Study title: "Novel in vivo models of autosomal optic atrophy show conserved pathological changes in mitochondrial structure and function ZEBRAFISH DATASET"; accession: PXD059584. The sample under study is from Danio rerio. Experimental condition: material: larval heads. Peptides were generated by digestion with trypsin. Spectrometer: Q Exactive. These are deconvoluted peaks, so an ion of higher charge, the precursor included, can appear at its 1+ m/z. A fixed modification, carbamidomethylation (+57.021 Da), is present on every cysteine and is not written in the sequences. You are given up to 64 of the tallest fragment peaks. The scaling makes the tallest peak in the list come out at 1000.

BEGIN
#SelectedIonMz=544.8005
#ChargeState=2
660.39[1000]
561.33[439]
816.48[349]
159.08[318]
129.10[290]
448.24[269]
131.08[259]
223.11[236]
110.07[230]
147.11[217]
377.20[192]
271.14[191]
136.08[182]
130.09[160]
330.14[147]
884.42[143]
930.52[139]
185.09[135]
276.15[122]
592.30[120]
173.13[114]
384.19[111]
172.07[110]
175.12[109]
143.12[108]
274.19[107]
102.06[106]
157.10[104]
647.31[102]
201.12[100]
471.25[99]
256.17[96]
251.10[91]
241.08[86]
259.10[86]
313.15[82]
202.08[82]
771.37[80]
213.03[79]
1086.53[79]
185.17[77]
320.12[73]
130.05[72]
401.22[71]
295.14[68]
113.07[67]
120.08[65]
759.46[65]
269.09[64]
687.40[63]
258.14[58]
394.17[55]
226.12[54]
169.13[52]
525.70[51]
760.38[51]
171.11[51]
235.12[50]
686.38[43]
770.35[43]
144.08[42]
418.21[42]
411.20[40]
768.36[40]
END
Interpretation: ASNGVVLATEK (confident, 99%)
PTMs: none | Theoretical neutral mass: 1087.5873 Da | Mass error: -0.8 ppm | Share of listed intensity explained: 57% | Bond coverage: 9 of 10 | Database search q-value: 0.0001 | Stretches of unproven order: A1-S2
Explained peaks:
660.39 → y6
561.33 → y5
816.48 → y8
159.08 → b2
129.10 → y1-H2O
448.24 → y4
131.08 → a2
147.11 → y1
377.20 → y3
271.14 → internal-NGV
130.09 → y1-NH3
330.14 → b4
930.52 → y9
276.15 → y2
172.07 → internal-NG
102.06 → imm E
157.10 → internal-GV
256.17 → internal-GVV
202.08 → internal-SN
759.46 → y7
258.14 → y2-H2O
144.08 → internal-NG-CO
411.20 → b5-H2O